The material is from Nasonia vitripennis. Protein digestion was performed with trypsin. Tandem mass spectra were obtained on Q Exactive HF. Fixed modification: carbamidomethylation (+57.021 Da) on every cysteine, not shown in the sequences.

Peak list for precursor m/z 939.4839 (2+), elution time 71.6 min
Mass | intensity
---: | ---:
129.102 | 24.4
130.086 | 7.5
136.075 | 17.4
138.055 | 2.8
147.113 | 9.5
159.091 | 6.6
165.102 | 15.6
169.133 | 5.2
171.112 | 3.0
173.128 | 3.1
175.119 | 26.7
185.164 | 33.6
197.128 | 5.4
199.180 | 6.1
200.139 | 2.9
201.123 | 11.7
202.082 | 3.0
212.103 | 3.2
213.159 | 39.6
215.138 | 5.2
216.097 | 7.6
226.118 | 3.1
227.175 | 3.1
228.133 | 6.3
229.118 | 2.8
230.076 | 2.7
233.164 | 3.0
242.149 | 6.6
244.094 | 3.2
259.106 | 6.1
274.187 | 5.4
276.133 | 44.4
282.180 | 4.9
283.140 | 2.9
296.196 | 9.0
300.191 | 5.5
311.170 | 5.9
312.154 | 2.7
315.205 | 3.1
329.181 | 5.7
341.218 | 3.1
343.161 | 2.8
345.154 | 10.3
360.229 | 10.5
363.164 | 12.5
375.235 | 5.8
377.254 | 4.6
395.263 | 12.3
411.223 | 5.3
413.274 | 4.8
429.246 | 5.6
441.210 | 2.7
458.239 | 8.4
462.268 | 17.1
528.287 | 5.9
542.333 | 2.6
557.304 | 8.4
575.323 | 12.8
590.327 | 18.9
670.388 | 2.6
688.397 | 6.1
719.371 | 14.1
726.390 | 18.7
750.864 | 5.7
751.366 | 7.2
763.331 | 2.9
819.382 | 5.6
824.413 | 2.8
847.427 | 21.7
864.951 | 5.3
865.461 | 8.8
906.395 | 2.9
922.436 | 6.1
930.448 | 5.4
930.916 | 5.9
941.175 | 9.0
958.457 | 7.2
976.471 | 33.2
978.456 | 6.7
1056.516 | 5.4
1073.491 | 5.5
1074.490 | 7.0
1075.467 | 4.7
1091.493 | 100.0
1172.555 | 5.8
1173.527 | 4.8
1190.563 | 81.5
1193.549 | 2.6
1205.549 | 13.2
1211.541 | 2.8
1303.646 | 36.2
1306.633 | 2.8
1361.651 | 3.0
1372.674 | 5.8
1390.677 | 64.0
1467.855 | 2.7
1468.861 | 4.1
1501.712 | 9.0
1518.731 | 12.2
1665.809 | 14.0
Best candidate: LVFQSLVDEQEQSTVR
Confidence in the match: 99%
Alternatives: none in contention
Modifications: none | Elemental formula: C81H132N22O29 | Measured neutral mass: 1876.953 Da | Order taken from the database: L1-V2
Labelled peaks: 1091.493 [y9], 1190.563 [y10], 1390.677 [y12], 276.133 [int. FQ], 213.159 [b2], 1303.646 [y11], 185.164 [a2], 976.471 [y8], 175.119 [y1], 847.427 [y7], 590.327 [y5], 462.268 [y4], 719.371 [y6], 1665.809 [y14], 575.323 [b5], 363.164 [int. FQS], 1518.731 [y13], 201.123 [int. SL], 360.229 [b3], 345.154 [int. FQS-H2O], 1501.712 [y13-NH3], 557.304 [b5-H2O], 216.097 [int. QS], 958.457 [y8-H2O], 751.366 [y13-NH3²⁺], 1074.490 [y9-H2O M+1], 688.397 [b6], 311.170 [int. QSL-H2O], 375.235 [y3], 1172.555 [y10-H2O], 1372.674 [y12-H2O], 329.181 [int. QSL], 750.864 [y13-H2O²⁺], 1073.491 [y9-H2O], 300.191 [int. SLV], 274.187 [y2], 282.180 [int. SLV-H2O], 1173.527 [y10-NH3], 173.128 [int. SL-CO], 824.413 [y14-H2O²⁺], 670.388 [b6-H2O]